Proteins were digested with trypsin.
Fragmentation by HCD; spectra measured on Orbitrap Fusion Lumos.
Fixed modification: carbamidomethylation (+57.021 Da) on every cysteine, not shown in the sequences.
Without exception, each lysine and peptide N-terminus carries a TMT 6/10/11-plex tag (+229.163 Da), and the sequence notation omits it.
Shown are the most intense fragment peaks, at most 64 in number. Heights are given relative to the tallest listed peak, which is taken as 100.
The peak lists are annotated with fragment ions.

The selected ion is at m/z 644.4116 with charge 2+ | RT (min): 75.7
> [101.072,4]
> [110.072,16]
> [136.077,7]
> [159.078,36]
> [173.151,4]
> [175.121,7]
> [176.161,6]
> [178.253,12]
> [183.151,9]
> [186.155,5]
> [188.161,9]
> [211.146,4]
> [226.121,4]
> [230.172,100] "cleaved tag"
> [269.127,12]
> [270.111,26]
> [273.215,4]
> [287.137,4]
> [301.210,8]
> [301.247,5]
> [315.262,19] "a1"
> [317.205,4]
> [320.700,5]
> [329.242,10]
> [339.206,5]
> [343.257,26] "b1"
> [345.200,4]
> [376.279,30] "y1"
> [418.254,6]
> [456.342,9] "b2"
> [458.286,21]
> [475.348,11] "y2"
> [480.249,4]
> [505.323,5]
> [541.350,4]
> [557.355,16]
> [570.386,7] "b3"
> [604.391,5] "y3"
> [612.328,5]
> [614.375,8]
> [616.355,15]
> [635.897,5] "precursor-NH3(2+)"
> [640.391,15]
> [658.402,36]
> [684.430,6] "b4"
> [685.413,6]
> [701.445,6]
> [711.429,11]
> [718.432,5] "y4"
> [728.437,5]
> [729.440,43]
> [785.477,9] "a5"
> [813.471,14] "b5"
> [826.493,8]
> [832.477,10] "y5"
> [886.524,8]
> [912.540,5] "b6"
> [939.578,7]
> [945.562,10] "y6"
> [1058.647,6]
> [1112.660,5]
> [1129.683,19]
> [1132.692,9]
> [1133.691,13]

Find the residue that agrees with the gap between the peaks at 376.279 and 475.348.
A difference of 99.069 is observed; it matches valine (V), residue mass 99.068.

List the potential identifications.
1) LLNNEVK | confident

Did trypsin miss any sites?
Missed cleavages: none.